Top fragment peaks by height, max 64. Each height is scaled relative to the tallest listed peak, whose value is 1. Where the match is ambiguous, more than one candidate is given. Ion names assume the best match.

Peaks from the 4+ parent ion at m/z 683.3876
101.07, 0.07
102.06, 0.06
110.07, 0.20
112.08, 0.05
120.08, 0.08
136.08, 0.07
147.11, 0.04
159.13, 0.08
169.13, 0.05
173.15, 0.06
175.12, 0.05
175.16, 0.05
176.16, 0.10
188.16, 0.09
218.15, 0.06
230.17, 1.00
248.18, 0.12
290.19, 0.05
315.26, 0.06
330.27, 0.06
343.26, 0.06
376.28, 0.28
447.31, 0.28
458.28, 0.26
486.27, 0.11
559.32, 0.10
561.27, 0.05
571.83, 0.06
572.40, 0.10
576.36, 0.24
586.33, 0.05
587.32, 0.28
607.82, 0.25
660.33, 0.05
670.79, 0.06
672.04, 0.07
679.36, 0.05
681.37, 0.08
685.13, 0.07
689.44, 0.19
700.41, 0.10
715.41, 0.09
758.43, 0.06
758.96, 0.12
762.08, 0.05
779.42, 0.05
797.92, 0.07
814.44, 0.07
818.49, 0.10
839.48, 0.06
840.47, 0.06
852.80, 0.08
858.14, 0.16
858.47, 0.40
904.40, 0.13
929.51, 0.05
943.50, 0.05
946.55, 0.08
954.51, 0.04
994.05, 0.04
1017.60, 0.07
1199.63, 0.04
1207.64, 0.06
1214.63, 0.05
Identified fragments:
230.17,cleaved tag
447.31,y2
587.32,b3
376.28,y1
458.28,b2
607.82,b8^2
576.36,y3
689.44,y4
758.96,y10^2
486.27,b6^2
700.41,b4
818.49,y5
715.41,y15^3
681.37,b14^3
946.55,y6
101.07,Imm-Q
102.06,Imm-E
839.48,b5-17
315.26,a1
762.08,b16^3
1214.63,b8
954.51,b6-17
Leading candidate: (+229.16)-LDELRDQDAAK(+229.16)AQELEAK(+229.16)
Match confidence: confident, 99%
Lower-ranked matches: n/a
Elemental formula: C109[13C]12H203N28[15N]3O39
Precursor mass error: +1.6 ppm
Share of listed intensity explained: 54%
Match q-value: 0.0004
Species: Mus musculus
Observed mass: 2729.521 Da

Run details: The sample analysed here came from Mus musculus. Recorded for this sample: strain: C3H/10T1/2; material: cell lysate; extract: 4xS1m aptamer RNA pulldown, RNase A eluate. Peptides were produced with trypsin as the protease. Instrument: LTQ Orbitrap Elite, HCD.